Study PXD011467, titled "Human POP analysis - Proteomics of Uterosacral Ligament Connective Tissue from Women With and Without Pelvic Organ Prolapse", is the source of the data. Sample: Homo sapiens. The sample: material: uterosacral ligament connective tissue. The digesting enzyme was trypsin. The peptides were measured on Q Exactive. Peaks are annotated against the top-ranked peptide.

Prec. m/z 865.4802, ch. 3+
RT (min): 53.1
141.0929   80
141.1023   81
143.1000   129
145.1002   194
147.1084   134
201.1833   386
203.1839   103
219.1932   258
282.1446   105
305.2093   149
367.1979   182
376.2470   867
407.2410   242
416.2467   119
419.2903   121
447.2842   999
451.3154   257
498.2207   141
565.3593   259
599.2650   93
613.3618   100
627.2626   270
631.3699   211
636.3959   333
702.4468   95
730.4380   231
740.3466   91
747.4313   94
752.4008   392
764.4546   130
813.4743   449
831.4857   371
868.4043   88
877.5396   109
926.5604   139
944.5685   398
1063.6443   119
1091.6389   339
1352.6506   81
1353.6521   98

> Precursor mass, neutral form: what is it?
Subtract 1.00728 from the m/z and multiply the result by 3: 2593.419 Da.

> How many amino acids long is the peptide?
Number of residues: 19.

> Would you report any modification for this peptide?
Yes - an iTRAQ 8-plex tag on the N-terminus and an iTRAQ 8-plex tag on K19.

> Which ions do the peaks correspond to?
451.3154 y1, 565.3593 y2, 636.3959 y3, 764.4546 y4, 877.5396 y5, 752.4008 y11(2+), 376.2470 b1, 447.2842 b2, 631.3699 b4, 730.4380 b5, 831.4857 b6, 944.5685 b7, 1091.6389 b8, 747.4313 y4-17, 613.3618 b4-18, 813.4743 b6-18, 926.5604 b7-18, 419.2903 a2, 702.4468 a5, 1063.6443 a8, 282.1446 int PPS, 498.2207 int PPSSE, 627.2626 int PPSSEE, 305.2093 intact tag

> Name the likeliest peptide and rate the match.
[iTRAQ8plex]-AAPSVTLFPPSSEELQANK[iTRAQ8plex]
Estimated probability: 0.99

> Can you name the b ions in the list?
b1, b2, b4, b5, b6, b7 and b8.

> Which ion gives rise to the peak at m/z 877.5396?
m/z 877.5396 is identified as y5, representing the last 5 residues (LQANK), charge 1+.

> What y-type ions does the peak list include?
y1, y2, y3, y4, y5 and y11.